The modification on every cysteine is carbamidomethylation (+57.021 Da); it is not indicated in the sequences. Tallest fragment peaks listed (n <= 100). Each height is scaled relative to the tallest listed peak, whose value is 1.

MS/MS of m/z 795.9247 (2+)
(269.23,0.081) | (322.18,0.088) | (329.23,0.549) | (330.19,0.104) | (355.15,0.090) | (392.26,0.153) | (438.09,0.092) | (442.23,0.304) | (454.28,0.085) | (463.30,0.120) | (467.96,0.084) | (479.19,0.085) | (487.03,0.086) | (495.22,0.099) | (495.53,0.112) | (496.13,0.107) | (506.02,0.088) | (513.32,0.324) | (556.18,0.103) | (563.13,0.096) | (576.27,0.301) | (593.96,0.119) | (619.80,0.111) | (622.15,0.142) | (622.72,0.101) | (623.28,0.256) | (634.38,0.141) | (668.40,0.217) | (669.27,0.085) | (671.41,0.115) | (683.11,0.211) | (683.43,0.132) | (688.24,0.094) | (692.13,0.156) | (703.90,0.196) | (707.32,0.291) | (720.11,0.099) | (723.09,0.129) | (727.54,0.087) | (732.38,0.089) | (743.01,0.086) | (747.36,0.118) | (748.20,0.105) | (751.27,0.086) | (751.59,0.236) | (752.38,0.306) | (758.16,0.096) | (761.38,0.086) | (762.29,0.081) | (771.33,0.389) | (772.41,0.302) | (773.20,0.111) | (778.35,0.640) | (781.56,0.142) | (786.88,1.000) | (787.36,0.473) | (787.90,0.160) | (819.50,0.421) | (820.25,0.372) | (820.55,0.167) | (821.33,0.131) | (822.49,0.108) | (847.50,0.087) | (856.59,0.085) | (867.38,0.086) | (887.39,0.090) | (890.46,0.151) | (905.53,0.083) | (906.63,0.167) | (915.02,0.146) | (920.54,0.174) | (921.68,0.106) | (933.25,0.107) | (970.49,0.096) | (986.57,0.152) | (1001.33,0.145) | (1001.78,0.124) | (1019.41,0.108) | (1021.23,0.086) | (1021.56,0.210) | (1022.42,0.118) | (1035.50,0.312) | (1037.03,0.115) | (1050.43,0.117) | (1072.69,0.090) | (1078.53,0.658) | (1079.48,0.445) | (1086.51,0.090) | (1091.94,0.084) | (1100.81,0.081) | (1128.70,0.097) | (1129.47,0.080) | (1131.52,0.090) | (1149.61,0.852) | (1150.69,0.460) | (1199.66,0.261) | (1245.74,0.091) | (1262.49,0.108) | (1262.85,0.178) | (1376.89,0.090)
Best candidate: SQLIAGTNVMLATGSK, 99%
PTMs: none | Chemical formula: C67H119N19O23S | Calculated monoisotopic mass: 1589.8447 Da | Mass error: -6.2 ppm | Share of listed intensity explained: 38% | Cleavages seen: 10 of 15 | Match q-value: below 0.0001 | Species: Prymnesium parvum | Neutral mass: 1589.835 Da
Annotated peaks: [(786.88, "p-H2O 2+"), (1149.61, "y12"), (1078.53, "y11"), (329.23, "b3"), (1150.69, "y12 iso1"), (1079.48, "y11 iso1"), (513.32, "b5"), (752.38, "y15 2+"), (442.23, "b4"), (576.27, "y6"), (707.32, "y7"), (1199.66, "b12"), (1021.56, "y10"), (920.54, "y9"), (392.26, "y4"), (463.30, "y5"), (1022.42, "y10 iso1"), (671.41, "b7"), (921.68, "y9 iso1"), (495.22, "b5-H2O"), (1128.70, "b11")]

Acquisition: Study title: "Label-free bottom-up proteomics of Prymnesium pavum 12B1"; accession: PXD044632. Sample source (organism): Prymnesium parvum. Protease: trypsin. The measurements used Orbitrap Fusion as the mass spectrometer and CID for fragmentation. Fragments were measured at unit resolution, so match them within 0.5 m/z.